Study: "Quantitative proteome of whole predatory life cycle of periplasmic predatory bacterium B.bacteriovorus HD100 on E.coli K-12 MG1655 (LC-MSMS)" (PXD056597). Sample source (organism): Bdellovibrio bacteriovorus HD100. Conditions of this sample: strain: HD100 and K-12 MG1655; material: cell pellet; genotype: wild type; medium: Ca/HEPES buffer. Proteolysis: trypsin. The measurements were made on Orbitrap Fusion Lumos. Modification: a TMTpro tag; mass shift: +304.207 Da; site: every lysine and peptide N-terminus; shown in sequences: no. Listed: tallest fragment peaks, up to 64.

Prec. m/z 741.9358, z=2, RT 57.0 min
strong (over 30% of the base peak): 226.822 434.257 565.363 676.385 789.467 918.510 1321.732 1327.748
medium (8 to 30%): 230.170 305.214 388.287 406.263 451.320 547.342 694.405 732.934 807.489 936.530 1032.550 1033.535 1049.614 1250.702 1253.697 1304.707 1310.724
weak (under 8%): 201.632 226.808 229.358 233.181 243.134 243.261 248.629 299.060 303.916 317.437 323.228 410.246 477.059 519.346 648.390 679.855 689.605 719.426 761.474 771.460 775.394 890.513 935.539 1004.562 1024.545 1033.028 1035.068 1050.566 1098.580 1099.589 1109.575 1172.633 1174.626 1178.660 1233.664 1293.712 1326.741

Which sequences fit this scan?
EIELENK
Certainty: confident, 99%

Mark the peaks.
243.134 internal IE
305.214 whole tag
406.263 a1
434.257 b1
451.320 y1
519.346 a2
547.342 b2
565.363 y2
648.390 a3
676.385 b3
694.405 y3
732.934 parent-H2O²⁺
761.474 a4
771.460 b4-H2O
789.467 b4
807.489 y4
890.513 a5
918.510 b5
936.530 y5
1004.562 a6
1032.550 b6
1049.614 y6

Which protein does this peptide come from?
Chaperonin GroEL (groEL, Q6MRI1), residues 58 to 64.

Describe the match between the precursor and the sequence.
theoretical_mz=741.9366; error=-1.1 ppm.

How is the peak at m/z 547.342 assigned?
mz=547.342; ion=b2; description=the first 2 residues (EI), charge 1+